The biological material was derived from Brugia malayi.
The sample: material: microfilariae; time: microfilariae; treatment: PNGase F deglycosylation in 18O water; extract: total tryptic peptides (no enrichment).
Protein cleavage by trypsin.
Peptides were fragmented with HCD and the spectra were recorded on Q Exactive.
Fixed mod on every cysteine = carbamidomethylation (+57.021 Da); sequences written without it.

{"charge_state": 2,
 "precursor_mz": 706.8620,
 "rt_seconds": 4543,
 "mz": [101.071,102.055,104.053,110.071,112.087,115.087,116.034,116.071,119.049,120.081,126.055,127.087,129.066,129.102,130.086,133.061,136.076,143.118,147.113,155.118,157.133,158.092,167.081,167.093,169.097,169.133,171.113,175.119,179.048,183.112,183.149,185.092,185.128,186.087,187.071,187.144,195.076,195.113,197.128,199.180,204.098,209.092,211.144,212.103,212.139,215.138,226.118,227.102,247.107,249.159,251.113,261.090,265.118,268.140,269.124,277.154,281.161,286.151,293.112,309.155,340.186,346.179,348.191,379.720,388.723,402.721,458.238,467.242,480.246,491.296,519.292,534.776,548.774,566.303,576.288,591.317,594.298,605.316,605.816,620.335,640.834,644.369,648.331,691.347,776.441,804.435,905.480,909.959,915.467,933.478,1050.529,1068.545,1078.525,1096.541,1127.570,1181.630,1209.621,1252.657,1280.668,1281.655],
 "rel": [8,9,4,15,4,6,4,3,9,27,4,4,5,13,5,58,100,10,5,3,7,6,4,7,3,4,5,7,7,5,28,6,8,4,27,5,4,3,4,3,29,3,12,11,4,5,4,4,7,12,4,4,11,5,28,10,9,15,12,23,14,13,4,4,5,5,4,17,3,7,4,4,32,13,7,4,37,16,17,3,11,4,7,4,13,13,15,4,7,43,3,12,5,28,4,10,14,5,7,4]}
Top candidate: ERPNPPIEYLAN - 0.40; or ERPPNPIEYLAN - 0.35
Explained peaks (first sequence): 102.055 a1; 112.087 imm R-NH3; 116.034 y1-NH3; 133.061 y1; 136.076 imm Y; 157.133 int. LA-CO; 183.149 int. PI-CO; 185.128 int. LA; 186.087 y2-H2O; 187.071 y2-NH3; 195.113 int. PP; 204.098 y2; 211.144 int. PI; 212.103 int. PN; 249.159 int. YL-CO; 265.118 int. EY-CO; 268.140 b2-H2O; 269.124 b2-NH3; 277.154 int. YL; 286.151 b2; 293.112 int. EY; 309.155 int. PNP; 340.186 int. PIE; 346.179 b6++; 348.191 int. YLA; 402.721 b7++; 458.238 b8-H2O++; 467.242 b8++; 480.246 y4; 519.292 int. PNPPI; 548.774 b9++; 566.303 a5; 576.288 b5-H2O; 594.298 b5; 605.316 b10++; 605.816 b10++ iso1; 640.834 b11++; 648.331 int. PNPPIE; 691.347 b6; 776.441 a7; 804.435 b7; 905.480 a8; 915.467 b8-H2O; 933.478 b8; 1068.545 a9; 1078.525 b9-H2O; 1096.541 b9; 1127.570 y10; 1181.630 a10; 1209.621 b10; 1280.668 b11